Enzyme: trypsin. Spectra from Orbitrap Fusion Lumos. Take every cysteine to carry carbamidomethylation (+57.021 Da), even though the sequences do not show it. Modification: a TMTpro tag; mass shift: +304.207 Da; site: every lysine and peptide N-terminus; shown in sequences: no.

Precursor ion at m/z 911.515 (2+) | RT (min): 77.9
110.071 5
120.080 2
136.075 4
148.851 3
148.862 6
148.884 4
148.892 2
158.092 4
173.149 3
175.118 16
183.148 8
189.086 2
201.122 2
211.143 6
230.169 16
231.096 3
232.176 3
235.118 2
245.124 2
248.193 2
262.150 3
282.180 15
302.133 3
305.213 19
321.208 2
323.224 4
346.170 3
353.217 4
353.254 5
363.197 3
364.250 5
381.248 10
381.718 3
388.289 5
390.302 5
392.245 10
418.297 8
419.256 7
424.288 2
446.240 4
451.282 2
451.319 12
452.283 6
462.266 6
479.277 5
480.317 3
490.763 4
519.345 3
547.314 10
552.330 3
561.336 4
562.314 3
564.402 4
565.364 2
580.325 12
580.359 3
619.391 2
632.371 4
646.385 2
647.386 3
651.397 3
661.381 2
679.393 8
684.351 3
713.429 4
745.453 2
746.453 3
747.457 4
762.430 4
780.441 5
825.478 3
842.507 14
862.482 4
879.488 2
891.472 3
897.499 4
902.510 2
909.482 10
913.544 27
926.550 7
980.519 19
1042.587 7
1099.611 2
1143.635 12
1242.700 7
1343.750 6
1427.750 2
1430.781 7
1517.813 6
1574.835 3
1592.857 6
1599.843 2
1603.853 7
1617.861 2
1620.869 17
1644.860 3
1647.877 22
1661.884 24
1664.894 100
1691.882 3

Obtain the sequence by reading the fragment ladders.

The 2+ precursor ion, m/z 911.515, has neutral mass 1821.015 Da.

y series read C-terminus first; origin at water plus a proton (19.018):
y1 175.118: +156.100 = R
y2 262.150: +87.032 = S
y3 363.197: +101.047 = T
y4 462.266: +99.069 = V
y5 561.336: +99.070 = V
y6 632.371: +71.035 = A
y7 745.453: +113.082 = L/I
y8 842.507: +97.054 = P
y9 913.544: +71.037 = A
y10 1042.587: +129.043 = E
y11 1143.635: +101.048 = T
y12 1242.700: +99.065 = V
y13 1343.750: +101.050 = T
y14 1430.781: +87.031 = S
Taking the last y ion from MH+ leaves 391.24 = S with the terminal +304.21

Take a proton (1.007) as the start and read the b series from the N-terminus:
b1 392.245: +391.238 = S with the terminal +304.21
b2 479.277: +87.032 = S
b3 580.325: +101.048 = T
b4 679.393: +99.068 = V
b5 780.441: +101.048 = T
b6 909.482: +129.041 = E
b7 980.519: +71.037 = A

It matches SSTVTEAPIAVVTSR, which is 1821.017 Da by calculation. These steps cannot tell L from I.

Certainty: very high
Annotation:
- y9, 913.544
- b7, 980.519
- intact tag, 305.213
- y1, 175.118
- internal-API, 282.180
- y8, 842.507
- y11, 1143.635
- b3, 580.325
- internal-PIAV, 381.248
- b6, 909.482
- b1, 392.245
- b4, 679.393
- y10, 1042.587
- y12, 1242.700
- y14, 1430.781
- y4, 462.266
- y13, 1343.750
- b5, 780.441
- b2, 479.277
- a1, 364.250
- y5, 561.336
- b5-H2O, 762.430
- y1-NH3, 158.092
- internal-APIA, 353.217
- y6, 632.371
- b6-H2O, 891.472
- a3, 552.330
- y8-NH3, 825.478
- y3, 363.197
- y3-NH3, 346.170
- a4, 651.397
- y2, 262.150
- internal-PIAVV, 480.317
- b3-H2O, 562.314
- internal-TEA, 302.133
- b4-H2O, 661.381
- p-H2O^2, 902.510
- y2-NH3, 245.124
- y7, 745.453
- a2, 451.282